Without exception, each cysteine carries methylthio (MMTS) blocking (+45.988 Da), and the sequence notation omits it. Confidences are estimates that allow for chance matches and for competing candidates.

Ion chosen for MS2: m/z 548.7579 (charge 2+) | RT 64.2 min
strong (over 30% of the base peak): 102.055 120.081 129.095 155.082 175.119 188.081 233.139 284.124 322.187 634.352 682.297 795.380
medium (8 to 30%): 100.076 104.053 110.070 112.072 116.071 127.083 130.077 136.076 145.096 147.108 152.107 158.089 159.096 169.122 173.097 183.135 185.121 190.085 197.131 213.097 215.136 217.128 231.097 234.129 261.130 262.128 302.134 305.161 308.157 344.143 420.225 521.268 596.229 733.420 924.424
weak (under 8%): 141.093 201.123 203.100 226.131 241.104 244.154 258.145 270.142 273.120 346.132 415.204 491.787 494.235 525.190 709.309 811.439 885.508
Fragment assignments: 175.12 -> y1, 322.19 -> y2, 494.24 -> y4, 682.30 -> y6, 795.38 -> y7, 924.42 -> y8, 302.13 -> b3, 305.16 -> y2-NH3, 155.08 -> b2-H2O, 284.12 -> b3-H2O, 145.10 -> a2, 203.10 -> int. TE-CO, 231.10 -> int. TE, 102.06 -> imm. E, 104.05 -> imm. M, 120.08 -> imm. F
Interpretation: ATEIMGGDFR
Confidence: confident, 99%
Other candidates: none
Modified residues: none
Theoretical neutral mass: 1095.5019 Da
Intensity explained: 45%
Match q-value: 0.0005
Source protein: Fumarate hydratase class II (fumC, O69294)
Species: Campylobacter jejuni
Precursor neutral mass: 1095.501 Da
Residues the ladder does not order: A1-T2, M5-G6, G7-D8

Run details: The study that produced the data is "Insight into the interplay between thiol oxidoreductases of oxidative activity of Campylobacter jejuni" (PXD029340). The sample was prepared from Campylobacter jejuni subsp. jejuni 81116. The digest was prepared with trypsin. Spectrometer: Q Exactive.